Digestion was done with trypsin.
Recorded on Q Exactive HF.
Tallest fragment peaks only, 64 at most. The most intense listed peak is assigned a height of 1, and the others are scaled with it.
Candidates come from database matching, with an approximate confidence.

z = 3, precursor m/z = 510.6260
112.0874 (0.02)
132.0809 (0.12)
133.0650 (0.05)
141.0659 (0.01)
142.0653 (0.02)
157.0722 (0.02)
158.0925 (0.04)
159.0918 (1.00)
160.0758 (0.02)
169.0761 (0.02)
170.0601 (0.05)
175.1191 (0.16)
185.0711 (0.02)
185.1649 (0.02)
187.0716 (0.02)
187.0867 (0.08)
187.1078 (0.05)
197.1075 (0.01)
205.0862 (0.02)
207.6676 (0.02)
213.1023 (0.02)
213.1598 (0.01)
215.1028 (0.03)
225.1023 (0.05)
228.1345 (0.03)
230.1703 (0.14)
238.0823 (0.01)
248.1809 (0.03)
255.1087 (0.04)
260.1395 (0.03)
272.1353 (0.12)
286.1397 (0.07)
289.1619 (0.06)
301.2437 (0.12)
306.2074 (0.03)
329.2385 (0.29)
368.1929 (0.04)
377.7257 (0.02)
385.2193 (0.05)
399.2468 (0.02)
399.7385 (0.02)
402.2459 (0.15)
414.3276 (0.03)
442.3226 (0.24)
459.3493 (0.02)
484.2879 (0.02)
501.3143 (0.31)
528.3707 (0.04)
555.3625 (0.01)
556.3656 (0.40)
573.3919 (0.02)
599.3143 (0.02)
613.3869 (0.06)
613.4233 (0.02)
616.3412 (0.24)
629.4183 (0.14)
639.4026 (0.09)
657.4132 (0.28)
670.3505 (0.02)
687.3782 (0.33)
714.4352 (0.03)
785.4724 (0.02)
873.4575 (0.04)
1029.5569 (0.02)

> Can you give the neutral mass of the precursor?
Neutral mass = 3 × (m/z − 1.00728) = 1528.856 Da.

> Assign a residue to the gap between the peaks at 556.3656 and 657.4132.
The observed gap, 101.0476, agrees with the residue mass of threonine (T), 101.0477.

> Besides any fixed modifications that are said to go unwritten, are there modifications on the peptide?
Yes: a TMT 6/10/11-plex tag on the N-terminus.

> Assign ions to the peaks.
175.1191 is y1+ +R; 289.1619 is y2+ +N; 402.2459 is y3+ +L; 501.3143 is y4+ +V; 616.3412 is y5+ +D; 687.3782 is y6+ +A; 873.4575 is y7+ +W; 329.2385 is b1+ +[TMT6plex]-V; 442.3226 is b2+ +I; 556.3656 is b3+ +N; 657.4132 is b4+ +T; 1029.5569 is b7+ +WAD; 158.0925 is y1-NH3+; 272.1353 is y2-NH3+; 385.2193 is y3-NH3+; 484.2879 is y4-NH3+; 599.3143 is y5-NH3+; 670.3505 is y6-NH3+; 639.4026 is b4-H2O+; 301.2437 is a1+; 414.3276 is a2+; 528.3707 is a3+; 629.4183 is a4+; 185.1649 is int. VL-CO; 187.0716 is int. AD; 187.1078 is int. DV-CO; 213.1598 is int. VL; 215.1028 is int. DV; 228.1345 is int. IN; 286.1397 is int. ADV; 112.0874 is immonium R-NH3; 159.0918 is immonium W; 230.1703 is intact tag

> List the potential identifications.
[TMT6plex]-VINTWADVLNR
How sure: 99%

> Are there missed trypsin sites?
There are none.